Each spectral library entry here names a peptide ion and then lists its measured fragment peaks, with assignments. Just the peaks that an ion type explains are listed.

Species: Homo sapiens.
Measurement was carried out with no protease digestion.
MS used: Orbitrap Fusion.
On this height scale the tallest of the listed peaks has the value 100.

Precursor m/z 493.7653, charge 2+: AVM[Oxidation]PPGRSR
(143.118 20) a2+
(153.102 3) b2-H2O+
(171.113 23) b2+
(175.119 4) y1+
(254.150 5) b3-CH4SO+
(318.148 5) b3+
(458.247 4) y8++
(555.301 27) y5-NH3+
(572.328 31) y5+
(651.370 4) y6-H2O+
(652.354 56) y6-NH3+
(669.380 100) y6+
(752.417 69) y7-CH4SO+
(799.390 4) y7-NH3+
(816.418 17) y7+
(851.486 10) y8-CH4SO+
(986.521 33) p+
Estimated confidence: 99%

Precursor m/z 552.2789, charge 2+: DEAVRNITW
(102.055 7) imm E
(159.092 18) imm W
(205.097 47) y1+
(217.083 56) a2+
(245.077 52) b2+
(306.145 31) y2+
(316.115 23) b3+
(441.258 10) internal-AVRN
(571.285 24) b5+
(657.333 26) a6+
(668.302 6) b6-NH3+
(672.349 8) y5-NH3+
(685.327 97) b6+
(689.375 31) y5+
(770.417 100) a7+
(788.443 34) y6+
(798.412 52) b7+
(859.480 93) y7+
(871.465 58) a8+
(881.449 39) b8-H2O+
(899.460 59) b8+
Estimated confidence: 99%

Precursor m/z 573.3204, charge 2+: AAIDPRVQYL
(115.087 5) a2+
(132.102 2) y1+
(136.076 7) imm Y
(143.082 4) b2+
(157.134 2) internal-AI-CO
(185.129 1) internal-AI
(201.124 1) internal-ID-CO
(229.119 3) internal-ID
(254.161 2) internal-PR
(295.166 3) y2+
(353.230 1) internal-PRV
(481.289 11) internal-PRVQ
(644.353 5) internal-PRVQY
(678.396 1) y5+
(758.422 5) y6-NH3+
(775.448 100) y6+
(823.482 1) a8+
(851.474 5) b8+
(890.475 4) y7+
(1003.560 1) y8+
(1014.533 1) b9+
Estimated confidence: 99%

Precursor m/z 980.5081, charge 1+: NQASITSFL
(201.123 5) internal-SI
(207.113 4) internal-SF-CO
(215.139 4) internal-IT
(235.108 6) internal-SF
(243.109 100) b2+
(279.171 8) y2+
(284.161 8) internal-SIT-H2O
(302.171 9) internal-SIT
(314.147 57) b3+
(373.209 7) internal-ASIT
(383.168 81) b4-H2O+
(384.152 13) b4-NH3+
(401.178 30) b4+
(496.252 19) b5-H2O+
(597.301 4) b6-H2O+
(598.286 4) b6-NH3+
Estimated confidence: 99%

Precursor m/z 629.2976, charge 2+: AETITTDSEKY
(102.055 13) imm E
(136.076 15) imm Y
(173.092 44) a2+
(182.081 17) y1+
(187.144 35) internal-TI-CO
(201.087 51) b2+
(215.139 10) internal-TI
(231.098 9) internal-ET
(284.124 35) b3-H2O+
(302.135 26) b3+
(310.176 26) y2+
(318.130 7) internal-TTD
(526.252 12) y4+
(641.279 14) y5+
(742.327 26) y6+
(825.361 8) y7-H2O+
(843.374 100) y7+
(956.460 20) y8+
(1057.506 41) y9+
Estimated confidence: 99%